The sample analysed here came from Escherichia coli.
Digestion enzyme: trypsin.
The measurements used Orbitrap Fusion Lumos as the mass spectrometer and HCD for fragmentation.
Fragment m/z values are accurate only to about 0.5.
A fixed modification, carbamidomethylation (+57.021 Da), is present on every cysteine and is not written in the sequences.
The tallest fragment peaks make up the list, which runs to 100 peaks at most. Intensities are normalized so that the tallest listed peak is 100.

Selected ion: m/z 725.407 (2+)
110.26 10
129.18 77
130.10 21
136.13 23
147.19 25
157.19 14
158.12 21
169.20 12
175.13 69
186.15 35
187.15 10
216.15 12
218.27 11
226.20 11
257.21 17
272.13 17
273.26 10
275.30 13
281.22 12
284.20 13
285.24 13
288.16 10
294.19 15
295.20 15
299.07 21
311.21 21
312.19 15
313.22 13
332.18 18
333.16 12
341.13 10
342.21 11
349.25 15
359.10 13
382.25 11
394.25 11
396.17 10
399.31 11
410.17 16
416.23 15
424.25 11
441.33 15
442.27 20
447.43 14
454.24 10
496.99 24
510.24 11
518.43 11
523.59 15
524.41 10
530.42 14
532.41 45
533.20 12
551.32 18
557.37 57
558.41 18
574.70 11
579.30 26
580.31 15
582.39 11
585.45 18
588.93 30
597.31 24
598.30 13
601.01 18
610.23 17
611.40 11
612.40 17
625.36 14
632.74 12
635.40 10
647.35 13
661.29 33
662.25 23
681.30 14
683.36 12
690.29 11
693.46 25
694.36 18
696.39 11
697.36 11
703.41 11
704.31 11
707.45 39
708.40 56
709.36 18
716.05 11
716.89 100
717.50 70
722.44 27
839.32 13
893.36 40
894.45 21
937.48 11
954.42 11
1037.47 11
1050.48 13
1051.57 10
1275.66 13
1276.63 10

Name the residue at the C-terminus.
Arginine (R)

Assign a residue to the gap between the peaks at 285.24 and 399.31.
A residue mass of 114.04, that of asparagine (N), matches the observed gap of 114.07.

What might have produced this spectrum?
{"RKNNQHDVAIVR": "firm, 99%"}

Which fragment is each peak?
175.13 is y1+ +R, 557.37 is y5+, 937.48 is y8+ +QHD, 285.24 is b2+ +RK, 399.31 is b3+ +N, 893.36 is b7+, 532.41 is b9++ +VA, 588.93 is b10++ +I, 1275.66 is b11+ +V, 157.19 is y1-H2O+, 158.12 is y1-NH3+, 382.25 is b3-NH3+, 129.18 is a1+, 257.21 is a2+, 716.89 is p-H2O++, 110.26 is immonium H, 558.41 is y5+ isotope, 894.45 is b7+ isotope, 1276.63 is b11+ isotope

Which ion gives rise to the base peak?
The signal at m/z 716.89 is annotated p-H2O++: the whole peptide after loss of water.

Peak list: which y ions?
y1, y5 and y8.

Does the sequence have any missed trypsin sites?
The chain stayed uncut after R1 and K2, which makes 2.